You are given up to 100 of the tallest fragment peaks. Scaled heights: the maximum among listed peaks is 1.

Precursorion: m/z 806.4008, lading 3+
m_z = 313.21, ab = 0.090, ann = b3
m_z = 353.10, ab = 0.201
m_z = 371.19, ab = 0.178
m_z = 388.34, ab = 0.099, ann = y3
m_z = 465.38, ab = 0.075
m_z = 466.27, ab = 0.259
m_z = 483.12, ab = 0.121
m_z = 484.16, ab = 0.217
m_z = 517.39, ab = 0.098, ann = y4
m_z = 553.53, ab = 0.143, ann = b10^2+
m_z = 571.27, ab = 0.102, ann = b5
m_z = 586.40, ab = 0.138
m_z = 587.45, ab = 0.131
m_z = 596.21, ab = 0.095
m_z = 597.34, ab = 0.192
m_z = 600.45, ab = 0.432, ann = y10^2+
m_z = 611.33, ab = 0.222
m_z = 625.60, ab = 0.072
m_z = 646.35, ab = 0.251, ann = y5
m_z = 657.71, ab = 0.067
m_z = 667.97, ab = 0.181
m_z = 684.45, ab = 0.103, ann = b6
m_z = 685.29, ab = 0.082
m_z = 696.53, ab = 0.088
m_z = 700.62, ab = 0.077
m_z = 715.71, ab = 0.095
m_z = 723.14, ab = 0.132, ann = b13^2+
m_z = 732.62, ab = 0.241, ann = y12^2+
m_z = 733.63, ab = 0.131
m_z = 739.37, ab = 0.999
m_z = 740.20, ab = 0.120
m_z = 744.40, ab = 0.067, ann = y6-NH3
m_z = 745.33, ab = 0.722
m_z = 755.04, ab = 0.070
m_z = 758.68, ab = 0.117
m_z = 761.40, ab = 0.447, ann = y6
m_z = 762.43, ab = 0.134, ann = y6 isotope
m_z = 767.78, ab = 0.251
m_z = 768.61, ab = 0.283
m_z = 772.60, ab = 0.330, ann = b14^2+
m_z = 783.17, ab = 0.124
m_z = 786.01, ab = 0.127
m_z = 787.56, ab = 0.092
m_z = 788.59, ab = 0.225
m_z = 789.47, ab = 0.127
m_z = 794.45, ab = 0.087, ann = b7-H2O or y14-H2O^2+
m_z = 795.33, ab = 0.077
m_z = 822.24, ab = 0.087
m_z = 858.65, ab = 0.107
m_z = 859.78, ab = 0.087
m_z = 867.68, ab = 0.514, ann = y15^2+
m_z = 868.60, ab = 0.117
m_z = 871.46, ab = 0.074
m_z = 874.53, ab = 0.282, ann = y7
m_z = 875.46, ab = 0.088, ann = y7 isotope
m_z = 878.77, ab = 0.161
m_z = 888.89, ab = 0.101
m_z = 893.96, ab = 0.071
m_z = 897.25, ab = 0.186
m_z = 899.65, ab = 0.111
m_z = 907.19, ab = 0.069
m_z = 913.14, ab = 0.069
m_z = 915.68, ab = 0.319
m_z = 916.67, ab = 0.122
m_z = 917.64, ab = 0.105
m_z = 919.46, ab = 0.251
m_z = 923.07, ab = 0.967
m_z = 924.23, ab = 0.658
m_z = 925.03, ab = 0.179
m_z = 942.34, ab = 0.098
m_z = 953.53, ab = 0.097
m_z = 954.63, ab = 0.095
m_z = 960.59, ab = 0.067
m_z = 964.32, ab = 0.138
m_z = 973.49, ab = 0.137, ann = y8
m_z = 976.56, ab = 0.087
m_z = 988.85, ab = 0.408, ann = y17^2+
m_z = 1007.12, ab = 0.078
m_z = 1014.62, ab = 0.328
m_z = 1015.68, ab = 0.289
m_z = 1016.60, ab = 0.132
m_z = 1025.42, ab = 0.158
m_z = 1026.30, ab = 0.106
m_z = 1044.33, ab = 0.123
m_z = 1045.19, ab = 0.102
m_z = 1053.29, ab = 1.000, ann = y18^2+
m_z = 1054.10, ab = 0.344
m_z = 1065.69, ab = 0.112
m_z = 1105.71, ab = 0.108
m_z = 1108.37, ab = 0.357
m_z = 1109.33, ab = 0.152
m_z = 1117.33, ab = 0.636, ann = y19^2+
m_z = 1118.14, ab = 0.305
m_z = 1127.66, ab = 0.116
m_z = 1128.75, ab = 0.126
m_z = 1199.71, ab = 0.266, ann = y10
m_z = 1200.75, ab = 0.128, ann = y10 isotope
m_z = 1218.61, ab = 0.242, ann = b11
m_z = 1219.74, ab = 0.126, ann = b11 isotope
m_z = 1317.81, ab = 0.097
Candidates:
  AIQEELQAAELPEVLDEEVNR, carrying a sodium ion in place of a proton (+21.982 Da) at an undetermined site (90%)
Species: Trypanosoma brucei

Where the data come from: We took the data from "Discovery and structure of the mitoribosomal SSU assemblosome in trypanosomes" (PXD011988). Derived from Trypanosoma brucei brucei TREU927. Affinity-purified small subunit assembly intermediate of the Trypanosoma brucei mitochondrial ribosome was analysed by LC-MS/MS to inventory mitoribosomal proteins and maturation factors. The inventory supported a cryo-EM structure. No comparison groups are designed. Reduction (TCEP), alkylation (iodoacetamide), Lys-C and trypsin digestion, Sep-Pak tC18 cleanup; LC-MS/MS on LTQ Orbitrap Elite, 120,000 resolution MS1, ion trap fragmentation. Experimental condition: strain: TREU927; material: affinity-purified mitoribosomal small subunit assembly intermediate. Proteolysis was carried out with trypsin. Instrument for these spectra: LTQ Orbitrap Elite. Low-resolution MS/MS; allow 0.5 m/z on fragment masses.